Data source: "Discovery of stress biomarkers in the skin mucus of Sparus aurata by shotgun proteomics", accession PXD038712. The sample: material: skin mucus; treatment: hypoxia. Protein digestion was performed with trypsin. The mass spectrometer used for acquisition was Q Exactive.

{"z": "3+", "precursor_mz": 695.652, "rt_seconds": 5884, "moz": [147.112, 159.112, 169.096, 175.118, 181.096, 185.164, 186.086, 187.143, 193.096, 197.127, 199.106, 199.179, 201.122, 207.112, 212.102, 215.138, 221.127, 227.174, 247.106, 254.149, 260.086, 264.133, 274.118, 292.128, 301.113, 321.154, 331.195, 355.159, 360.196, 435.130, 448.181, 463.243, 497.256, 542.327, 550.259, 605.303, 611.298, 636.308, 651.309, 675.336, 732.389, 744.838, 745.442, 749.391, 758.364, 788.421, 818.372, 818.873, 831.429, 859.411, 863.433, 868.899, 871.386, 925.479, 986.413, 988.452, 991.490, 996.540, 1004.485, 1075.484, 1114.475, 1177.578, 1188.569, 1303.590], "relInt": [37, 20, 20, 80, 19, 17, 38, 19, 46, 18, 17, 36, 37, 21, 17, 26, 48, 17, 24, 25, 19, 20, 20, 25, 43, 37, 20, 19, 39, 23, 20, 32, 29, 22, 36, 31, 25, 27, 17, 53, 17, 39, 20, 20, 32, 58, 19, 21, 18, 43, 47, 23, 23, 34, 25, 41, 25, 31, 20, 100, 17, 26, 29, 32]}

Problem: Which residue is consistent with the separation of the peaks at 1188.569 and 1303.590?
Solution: The separation is 115.021, consistent with aspartate (D) at residue mass 115.027.

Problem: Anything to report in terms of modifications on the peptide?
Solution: No, none.

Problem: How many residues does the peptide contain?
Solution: Its length is 19 residues.

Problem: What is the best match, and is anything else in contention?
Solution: GAGYTFGQDISETFNHANR 0.99

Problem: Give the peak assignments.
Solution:
- 175.118: y1
- 186.086: b3
- 292.128: internal AGY
- 301.113: internal GQD
- 360.196: y3
- 448.181: internal FGQD
- 497.256: y4
- 611.298: y5
- 744.838: y13²⁺
- 758.364: y6
- 818.372: y14²⁺
- 818.873: y14²⁺ iso1
- 859.411: y7
- 868.899: y15²⁺
- 988.452: y8
- 1075.484: y9
- 1188.569: y10
- 1303.590: y11

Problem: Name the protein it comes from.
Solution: Serine/threonine-protein phosphatase (PPP2CA, A0A671XXK9), residues 215 to 233.